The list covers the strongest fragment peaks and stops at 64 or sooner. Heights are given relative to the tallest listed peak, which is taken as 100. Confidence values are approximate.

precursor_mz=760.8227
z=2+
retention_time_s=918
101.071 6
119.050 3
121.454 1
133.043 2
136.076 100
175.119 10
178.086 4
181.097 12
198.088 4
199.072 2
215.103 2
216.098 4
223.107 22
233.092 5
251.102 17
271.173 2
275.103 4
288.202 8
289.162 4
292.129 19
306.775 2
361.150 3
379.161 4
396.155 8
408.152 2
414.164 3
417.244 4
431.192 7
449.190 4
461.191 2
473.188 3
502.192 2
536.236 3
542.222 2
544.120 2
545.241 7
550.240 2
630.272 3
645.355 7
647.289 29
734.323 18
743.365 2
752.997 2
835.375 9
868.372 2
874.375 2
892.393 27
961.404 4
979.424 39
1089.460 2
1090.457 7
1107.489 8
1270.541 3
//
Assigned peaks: y1 (175.119), y2 (289.162), y3 (449.190), y4 (550.240), y5 (647.289), y6 (734.323), y7 (835.375), y8 (892.393), y9 (979.424), y10 (1107.489), y11 (1270.541), b2 (251.102), b3 (414.164), b4 (542.222), y5-NH3 (630.272), y9-H2O (961.404), y10-H2O (1089.460), y10-NH3 (1090.457), y10-H2O 2+ (545.241), b2-H2O (233.092), b3-H2O (396.155), a2 (223.107), int(QS-H2O) (198.088), int(QS) (216.098), int(YQ) (292.129), int(SYQ-H2O) (361.150), int(SYQ) (379.161), Imm-Q (101.071), Imm-C(cam) (133.043), Imm-Y (136.076)
Candidates:
* YSYQSGTSPTC[Carbamidomethyl]NR, 99%
PTMs: carbamidomethylation on C11; Formula: C62H93N19O24S; Precursor mass error: -3.5 ppm; Explained intensity: 83%; Cleavages seen: 11 of 12

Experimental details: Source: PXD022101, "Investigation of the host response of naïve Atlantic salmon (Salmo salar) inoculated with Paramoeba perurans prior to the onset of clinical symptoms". Source species: Salmo salar. Conditions of this sample: material: blood serum. Peptides were produced with trypsin as the protease. The instrument was Q Exactive, and the fragmentation method was HCD.